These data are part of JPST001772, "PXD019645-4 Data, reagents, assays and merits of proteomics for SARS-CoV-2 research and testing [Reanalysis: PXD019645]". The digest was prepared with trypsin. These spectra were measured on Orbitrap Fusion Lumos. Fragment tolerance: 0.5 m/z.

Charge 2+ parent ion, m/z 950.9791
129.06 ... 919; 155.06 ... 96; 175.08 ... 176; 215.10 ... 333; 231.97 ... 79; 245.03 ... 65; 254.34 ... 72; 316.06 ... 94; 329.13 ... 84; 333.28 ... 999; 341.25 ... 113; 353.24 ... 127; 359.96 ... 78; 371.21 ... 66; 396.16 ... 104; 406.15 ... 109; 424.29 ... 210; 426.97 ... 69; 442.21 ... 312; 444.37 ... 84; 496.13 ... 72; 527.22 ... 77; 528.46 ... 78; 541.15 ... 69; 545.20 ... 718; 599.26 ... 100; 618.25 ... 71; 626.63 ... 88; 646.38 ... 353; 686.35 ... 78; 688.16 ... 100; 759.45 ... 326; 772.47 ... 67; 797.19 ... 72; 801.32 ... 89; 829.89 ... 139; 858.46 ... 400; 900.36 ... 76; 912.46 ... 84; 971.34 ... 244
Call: ELKAEDEDIVLTPDGTR, very high
PTMs: none | Chemical formula: C80H133N21O32 | Error: +0.6 ppm | Matched intensity: 66% | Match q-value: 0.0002 | Measured neutral mass: 1899.944 Da | Order taken from the database: E1-L2, E5-D6, E7-D8, P13-D14, G15-T16
Fragment annotation:
* 175.08 = y1 +R
* 333.28 = y3 +GT
* 545.20 = y5 +PD
* 646.38 = y6 +T
* 759.45 = y7 +L
* 858.46 = y8 +V
* 971.34 = y9 +I
* 829.89 = y15^2+
* 371.21 = b3 +ELK
* 442.21 = b4 +A
* 686.35 = b6 +ED
* 316.06 = y3-NH3
* 527.22 = y5-H2O
* 599.26 = y11-H2O^2+
* 353.24 = b3-H2O
* 424.29 = b4-H2O
* 797.19 = b7-H2O
* 912.46 = b8-H2O
* 215.10 = a2